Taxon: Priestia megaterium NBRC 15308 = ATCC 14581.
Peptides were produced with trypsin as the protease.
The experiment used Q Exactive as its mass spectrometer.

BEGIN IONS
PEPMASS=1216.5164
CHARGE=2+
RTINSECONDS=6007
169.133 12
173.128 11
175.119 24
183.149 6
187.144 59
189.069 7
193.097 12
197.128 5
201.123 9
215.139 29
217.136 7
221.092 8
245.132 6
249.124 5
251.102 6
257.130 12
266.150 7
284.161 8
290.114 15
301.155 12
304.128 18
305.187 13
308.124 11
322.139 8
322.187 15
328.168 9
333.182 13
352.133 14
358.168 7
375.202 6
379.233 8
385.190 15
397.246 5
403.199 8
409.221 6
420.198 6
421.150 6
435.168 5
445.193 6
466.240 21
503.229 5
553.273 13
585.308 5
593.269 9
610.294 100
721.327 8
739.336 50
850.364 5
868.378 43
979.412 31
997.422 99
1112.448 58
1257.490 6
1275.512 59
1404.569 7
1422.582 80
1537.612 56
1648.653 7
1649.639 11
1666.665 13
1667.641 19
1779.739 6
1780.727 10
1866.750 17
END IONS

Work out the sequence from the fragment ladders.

The neutral mass of the precursor (m/z 1216.5164, 2+) is 2431.018 Da.

The y series goes from the C-terminus, and its starting value is water plus a proton (19.018):
y1 175.119: +156.101 = R
y2 322.187: +147.068 = F
y3 409.221: +87.034 = S
y4 466.240: +57.019 = G
y5 553.273: +87.033 = S
y6 610.294: +57.021 = G
y7 739.336: +129.042 = E
y8 868.378: +129.042 = E
y9 997.422: +129.044 = E
y10 1112.448: +115.026 = D
y11 1275.512: +163.064 = Y
y12 1422.582: +147.070 = F
y13 1537.612: +115.030 = D
y15 1779.739: +242.127 = a gap consistent with E + L/I, or K + N
Step from the final y ion to the whole peptide (MH+): 652.29 = a gap, not read here

b series, N-terminal residue first, counted from a proton (1.007):
b2 215.139: +214.132 = a gap consistent with L/I + T
b4 403.199: +188.060 = a gap consistent with G + M, or S + T

From b 403.199, y 1779.739 and the neutral mass: 250.09 = a gap consistent with C + F, or S + Y

That gives <214.132><188.060><250.09><242.127>DFYDEEEGSGSFR; these steps do not settle the rest.

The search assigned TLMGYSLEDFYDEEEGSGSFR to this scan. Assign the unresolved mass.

214.132: TL, 214.132 by calculation
188.060: MG, 188.062 by calculation
250.09: YS, 250.095 by calculation
242.127: LE, 242.127 by calculation
Its calculated mass is 2431.016 Da, and the precursor gives 2431.018.

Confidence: secure, 99%
Ion assignments: 175.119 y1 | 322.187 y2 | 409.221 y3 | 466.240 y4 | 553.273 y5 | 610.294 y6 | 739.336 y7 | 868.378 y8 | 997.422 y9 | 1112.448 y10 | 1275.512 y11 | 1422.582 y12 | 1537.612 y13 | 1779.739 y15 | 1866.750 y16 | 215.139 b2 | 403.199 b4 | 593.269 y6-NH3 | 721.327 y7-H2O | 850.364 y8-H2O | 979.412 y9-H2O | 1257.490 y11-H2O | 1404.569 y12-H2O | 1648.653 y14-H2O | 197.128 b2-H2O | 328.168 b3-H2O | 385.190 b4-H2O | 187.144 a2 | 173.128 int SL-CO | 189.069 int MG | 193.097 int GY-CO | 201.123 int SL | 217.136 int LM-CO | 221.092 int GY | 245.132 int LM | 251.102 int YS | 290.114 int GYS-H2O | 308.124 int GYS | 352.133 int MGY | 445.193 int SLED